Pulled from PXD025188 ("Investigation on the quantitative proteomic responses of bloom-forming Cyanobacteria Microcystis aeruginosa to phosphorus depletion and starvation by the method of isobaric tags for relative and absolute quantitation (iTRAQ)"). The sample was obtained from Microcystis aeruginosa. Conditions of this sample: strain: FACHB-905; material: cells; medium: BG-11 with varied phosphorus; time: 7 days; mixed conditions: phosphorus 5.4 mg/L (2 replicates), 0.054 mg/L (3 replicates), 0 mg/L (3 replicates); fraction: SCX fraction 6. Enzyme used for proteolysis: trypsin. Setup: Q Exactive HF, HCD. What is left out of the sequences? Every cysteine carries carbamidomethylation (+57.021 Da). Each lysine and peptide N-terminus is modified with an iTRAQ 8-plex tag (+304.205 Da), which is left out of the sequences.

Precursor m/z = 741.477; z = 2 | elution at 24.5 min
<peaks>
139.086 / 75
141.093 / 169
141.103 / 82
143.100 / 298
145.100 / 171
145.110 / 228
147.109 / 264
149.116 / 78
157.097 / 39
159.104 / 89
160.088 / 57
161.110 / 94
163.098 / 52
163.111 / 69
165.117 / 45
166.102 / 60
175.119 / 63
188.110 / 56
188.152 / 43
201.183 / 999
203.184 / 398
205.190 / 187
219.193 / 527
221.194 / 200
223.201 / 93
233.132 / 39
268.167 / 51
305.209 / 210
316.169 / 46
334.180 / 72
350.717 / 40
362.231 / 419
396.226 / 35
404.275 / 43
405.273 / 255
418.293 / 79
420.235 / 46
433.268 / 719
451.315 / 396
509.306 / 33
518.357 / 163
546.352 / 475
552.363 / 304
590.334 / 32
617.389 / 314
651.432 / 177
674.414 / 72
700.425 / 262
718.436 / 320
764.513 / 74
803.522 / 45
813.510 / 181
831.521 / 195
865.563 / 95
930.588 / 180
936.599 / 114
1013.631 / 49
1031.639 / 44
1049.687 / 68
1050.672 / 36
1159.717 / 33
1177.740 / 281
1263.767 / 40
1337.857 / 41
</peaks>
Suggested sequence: GAIATIVTK
Posterior probability: 0.99
Competing matches: nothing close
Molecular formula: C53[13C]14H120N16[15N]2O18
Monoisotopic mass: 1480.9438 Da
Share of listed intensity explained: 48%
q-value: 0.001
Protein's organism: Microcystis aeruginosa
Measured neutral mass: 1480.939 Da
Fragment matches:
305.21,whole tag
362.23,b1
405.27,a2
433.27,b2
451.32,y1
518.36,a3
546.35,b3
552.36,y2
617.39,b4
651.43,y3
700.43,b5-18
718.44,b5
764.51,y4
803.52,a6
813.51,b6-18
831.52,b6
865.56,y5
930.59,b7
936.60,y6
1013.63,b8-18
1031.64,b8
1049.69,y7